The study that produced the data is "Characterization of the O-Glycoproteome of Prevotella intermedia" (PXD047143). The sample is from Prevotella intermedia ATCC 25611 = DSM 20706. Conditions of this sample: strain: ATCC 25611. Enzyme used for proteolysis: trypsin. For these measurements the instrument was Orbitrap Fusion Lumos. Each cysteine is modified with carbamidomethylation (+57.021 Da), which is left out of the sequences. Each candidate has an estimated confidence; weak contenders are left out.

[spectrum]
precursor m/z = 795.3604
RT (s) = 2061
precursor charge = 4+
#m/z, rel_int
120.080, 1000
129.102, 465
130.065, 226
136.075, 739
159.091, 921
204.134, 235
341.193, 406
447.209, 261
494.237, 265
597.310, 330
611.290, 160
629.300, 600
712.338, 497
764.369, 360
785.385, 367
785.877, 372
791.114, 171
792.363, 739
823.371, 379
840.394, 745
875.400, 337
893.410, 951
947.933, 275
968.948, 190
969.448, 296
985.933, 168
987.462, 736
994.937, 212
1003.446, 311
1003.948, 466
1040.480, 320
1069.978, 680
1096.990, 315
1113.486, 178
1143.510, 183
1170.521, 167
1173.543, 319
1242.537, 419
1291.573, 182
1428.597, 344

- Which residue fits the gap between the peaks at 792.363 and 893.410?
  The gap equals 101.047 and corresponds to threonine (T), which has a residue mass of 101.048.

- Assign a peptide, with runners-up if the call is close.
  RQGEGTYTFSDGEKYTGQWFQDQQHGK
How sure: confident, 99%

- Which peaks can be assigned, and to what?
    204.134 y2
  341.193 y3
  597.310 y5
  712.338 y6
  840.394 y7
  987.462 y8
  494.237 y8(2+)
  1173.543 y9
  968.948 y16(2+)
  1069.978 y18(2+)
  1143.510 y19(2+)
  629.300 b6
  792.363 b7
  893.410 b8
  447.209 b8(2+)
  1040.480 b9
  1242.537 b11
  1428.597 b13
  1003.446 b18(2+)
  1291.573 b22(2+)
  129.102 y1-H2O
  823.371 y7-NH3
  969.448 y8-H2O
  611.290 b6-H2O
  875.400 b8-H2O
  994.937 b18-NH3(2+)
  764.369 a7
  120.080 F immonium
  136.075 Y immonium
  159.091 W immonium
  1003.948 b18(2+) M+1

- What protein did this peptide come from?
  Phosphatidylinositol-4-phosphate 5-kinase (PIOMA14_I_0360, A0A0S3UH70), residues 69 to 95; number of other genes with the same peptide: 12.

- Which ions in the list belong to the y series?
  y2, y3, y5, y6, y7, y8, y9, y16, y18 and y19.